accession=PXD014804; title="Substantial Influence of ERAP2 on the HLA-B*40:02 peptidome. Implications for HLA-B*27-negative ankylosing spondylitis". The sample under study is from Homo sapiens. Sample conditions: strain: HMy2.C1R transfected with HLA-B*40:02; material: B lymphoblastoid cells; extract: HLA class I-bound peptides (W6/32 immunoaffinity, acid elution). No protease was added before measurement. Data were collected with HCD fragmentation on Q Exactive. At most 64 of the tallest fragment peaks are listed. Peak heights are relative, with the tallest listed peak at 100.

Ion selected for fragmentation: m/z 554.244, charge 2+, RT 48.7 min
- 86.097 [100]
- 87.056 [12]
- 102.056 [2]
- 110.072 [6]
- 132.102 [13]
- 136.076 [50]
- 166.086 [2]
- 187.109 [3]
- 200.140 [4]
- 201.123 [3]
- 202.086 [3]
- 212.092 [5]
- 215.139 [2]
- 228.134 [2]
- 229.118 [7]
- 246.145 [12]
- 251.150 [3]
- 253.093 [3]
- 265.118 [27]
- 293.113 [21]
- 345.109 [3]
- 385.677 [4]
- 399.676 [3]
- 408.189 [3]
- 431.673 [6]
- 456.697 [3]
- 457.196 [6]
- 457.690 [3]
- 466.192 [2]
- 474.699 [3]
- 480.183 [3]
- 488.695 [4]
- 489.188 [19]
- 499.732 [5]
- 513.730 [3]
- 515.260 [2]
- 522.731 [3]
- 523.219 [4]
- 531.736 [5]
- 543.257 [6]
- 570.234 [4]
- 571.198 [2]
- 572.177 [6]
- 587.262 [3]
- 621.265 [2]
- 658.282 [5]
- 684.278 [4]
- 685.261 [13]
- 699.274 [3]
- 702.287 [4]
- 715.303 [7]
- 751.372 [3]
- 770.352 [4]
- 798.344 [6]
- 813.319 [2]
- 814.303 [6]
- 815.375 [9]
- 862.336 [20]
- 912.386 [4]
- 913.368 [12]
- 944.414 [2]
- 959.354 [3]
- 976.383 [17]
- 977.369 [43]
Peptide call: YEIHDGM[Oxidation]NL (99%)
Modifications: oxidation on M7
Calculated monoisotopic mass: 1106.4703 Da
Matched intensity: 69%
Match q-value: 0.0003
Protein match: Ubiquitin-like protein 5 (UBL5, Q9BZL1)
Position in protein: 60-68
Protein's organism: Homo sapiens
Explained peaks: 86.097 [L/I immonium] | 87.056 [N immonium] | 102.056 [E immonium] | 110.072 [H immonium] | 132.102 [y1] | 136.076 [Y immonium] | 228.134 [y2-H2O] | 229.118 [y2-NH3] | 246.145 [y2] | 251.150 [int IH] | 253.093 [int HD] | 265.118 [a2] | 293.113 [b2] | 399.676 [y7-NH3++] | 408.189 [y7++] | 431.673 [b7++] | 480.183 [b8-NH3++] | 488.695 [b8++] | 515.260 [a4] | 543.257 [b4] | 658.282 [b5] | 684.278 [y6-H2O] | 685.261 [y6-NH3] | 702.287 [y6] | 715.303 [b6] | 751.372 [y7-CH4SO] | 798.344 [y7-NH3] | 815.375 [y7] | 862.336 [b7] | 912.386 [b8-CH4SO] | 944.414 [y8] | 959.354 [b8-NH3] | 976.383 [b8]